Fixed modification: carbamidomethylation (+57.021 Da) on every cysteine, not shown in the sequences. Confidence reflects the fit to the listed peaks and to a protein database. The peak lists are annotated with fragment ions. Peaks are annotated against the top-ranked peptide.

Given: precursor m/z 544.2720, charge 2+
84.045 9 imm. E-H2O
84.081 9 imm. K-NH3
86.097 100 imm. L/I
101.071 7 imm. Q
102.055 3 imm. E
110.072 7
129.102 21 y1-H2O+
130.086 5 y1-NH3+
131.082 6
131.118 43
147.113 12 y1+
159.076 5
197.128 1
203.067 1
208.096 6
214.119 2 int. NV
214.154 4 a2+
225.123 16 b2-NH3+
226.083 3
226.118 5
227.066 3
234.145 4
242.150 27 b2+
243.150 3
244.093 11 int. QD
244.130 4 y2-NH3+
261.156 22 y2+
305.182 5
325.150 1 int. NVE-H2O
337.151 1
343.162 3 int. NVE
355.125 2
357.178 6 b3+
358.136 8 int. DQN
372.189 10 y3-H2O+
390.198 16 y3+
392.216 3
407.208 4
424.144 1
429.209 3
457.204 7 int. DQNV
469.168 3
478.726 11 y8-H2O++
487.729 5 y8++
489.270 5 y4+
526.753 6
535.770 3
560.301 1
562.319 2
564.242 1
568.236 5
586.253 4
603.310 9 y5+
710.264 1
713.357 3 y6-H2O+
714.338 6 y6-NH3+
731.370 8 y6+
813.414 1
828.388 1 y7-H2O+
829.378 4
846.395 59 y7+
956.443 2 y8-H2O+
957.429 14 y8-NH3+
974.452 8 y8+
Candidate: LQDQNVENK
Estimated confidence: 99%
Precursor mass error: -1.0 ppm; Backbone bonds with an ion: 8 of 8; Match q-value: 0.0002; Measured neutral mass: 1086.529 Da

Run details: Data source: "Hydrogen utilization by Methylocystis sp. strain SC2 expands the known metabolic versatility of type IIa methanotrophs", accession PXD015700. Organism: Methylocystis hydrogenophila. Cell pellets lysed by sonication in 2% sodium deoxycholate with TCEP at 95 °C, alkylated with iodoacetamide, digested with LysC and trypsin, SDC removed with TFA, C18 desalted; label-free LC-MS/MS on Q Exactive. Recorded for this sample: strain: SC2; material: cells. The protease here was trypsin. Recorded on Q Exactive.